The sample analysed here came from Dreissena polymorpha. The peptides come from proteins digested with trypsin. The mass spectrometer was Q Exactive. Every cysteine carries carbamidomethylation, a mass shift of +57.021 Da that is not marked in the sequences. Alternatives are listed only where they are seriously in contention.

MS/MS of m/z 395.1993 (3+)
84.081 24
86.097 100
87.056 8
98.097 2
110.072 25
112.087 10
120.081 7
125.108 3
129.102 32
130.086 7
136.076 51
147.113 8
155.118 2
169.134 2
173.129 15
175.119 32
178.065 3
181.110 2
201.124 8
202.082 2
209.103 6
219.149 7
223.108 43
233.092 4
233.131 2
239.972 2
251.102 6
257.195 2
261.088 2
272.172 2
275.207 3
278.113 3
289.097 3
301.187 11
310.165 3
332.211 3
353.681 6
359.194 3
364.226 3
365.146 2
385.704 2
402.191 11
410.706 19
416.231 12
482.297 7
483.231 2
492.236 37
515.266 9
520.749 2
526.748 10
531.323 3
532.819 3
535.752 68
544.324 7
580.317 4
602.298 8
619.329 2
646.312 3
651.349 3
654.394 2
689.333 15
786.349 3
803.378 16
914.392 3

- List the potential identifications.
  {"LSYNSSSNRR": "firm, 99%"}

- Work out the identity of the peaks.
  86.097,imm L/I
87.056,imm N
112.087,imm R-NH3
136.076,imm Y
173.129,a2
175.119,y1
201.124,b2
202.082,int NS
223.108,int SY-CO
233.092,int SY-H2O
251.102,int SY
278.113,int YN
310.165,y5^2
353.681,y6^2
365.146,int SYN
402.191,y7-NH3^2
410.706,y7^2
483.231,y8-H2O^2
492.236,y8^2
515.266,y4-NH3
526.748,y9-H2O^2
535.752,y9^2
602.298,y5-NH3
619.329,y5
689.333,y6-NH3
803.378,y7-NH3

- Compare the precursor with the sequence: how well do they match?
  Calc. m/z 395.1987, error +1.6 ppm.

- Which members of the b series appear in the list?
  b2.

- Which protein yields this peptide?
  Large ribosomal subunit protein eL34 (DPMN_035855, A0A9D4MCL9), residues 11 to 20.

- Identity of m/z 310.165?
  m/z 310.165 is assigned as y5^2, that is, the last 5 residues (SSNRR), charge 2+.